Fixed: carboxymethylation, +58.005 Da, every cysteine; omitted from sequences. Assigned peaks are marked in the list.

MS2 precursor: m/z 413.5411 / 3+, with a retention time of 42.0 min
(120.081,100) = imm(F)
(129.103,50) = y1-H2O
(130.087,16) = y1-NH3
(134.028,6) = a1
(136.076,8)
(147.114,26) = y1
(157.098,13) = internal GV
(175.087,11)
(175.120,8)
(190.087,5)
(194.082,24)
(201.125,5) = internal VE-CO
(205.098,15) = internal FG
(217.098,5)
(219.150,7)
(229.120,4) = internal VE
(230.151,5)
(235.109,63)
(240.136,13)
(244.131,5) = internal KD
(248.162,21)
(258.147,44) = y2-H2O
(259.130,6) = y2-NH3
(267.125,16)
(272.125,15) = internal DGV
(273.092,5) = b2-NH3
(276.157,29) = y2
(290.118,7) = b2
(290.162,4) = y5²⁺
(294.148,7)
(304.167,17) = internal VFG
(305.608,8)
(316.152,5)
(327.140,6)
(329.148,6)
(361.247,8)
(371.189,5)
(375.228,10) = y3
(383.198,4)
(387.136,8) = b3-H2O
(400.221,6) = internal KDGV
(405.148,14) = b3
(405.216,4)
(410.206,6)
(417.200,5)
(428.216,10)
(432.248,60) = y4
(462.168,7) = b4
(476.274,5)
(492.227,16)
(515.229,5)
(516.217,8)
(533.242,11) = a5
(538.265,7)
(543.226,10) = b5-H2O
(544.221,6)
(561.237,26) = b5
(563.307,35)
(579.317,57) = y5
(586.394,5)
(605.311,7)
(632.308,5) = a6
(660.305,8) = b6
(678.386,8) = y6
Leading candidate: CKDGVVFGVEK (very strong)
Mods: only the fixed ones
Molecular formula: C54H87N13O18S
Theoretical neutral mass: 1237.6013 Da
Mass error: +0.2 ppm
Explained intensity: 63%
Bond coverage: 9 of 10
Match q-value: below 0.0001
Organism: Mus musculus
Neutral mass: 1237.601 Da
Stretches of unproven order: C1-K2

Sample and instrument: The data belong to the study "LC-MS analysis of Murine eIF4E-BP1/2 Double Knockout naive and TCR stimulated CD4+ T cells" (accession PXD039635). Sample origin: Mus musculus. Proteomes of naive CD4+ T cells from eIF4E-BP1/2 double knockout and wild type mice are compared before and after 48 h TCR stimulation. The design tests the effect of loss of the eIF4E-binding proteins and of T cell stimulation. Sample details: material: CD4+ T cells. The protease here was trypsin. The instrument was Orbitrap Fusion.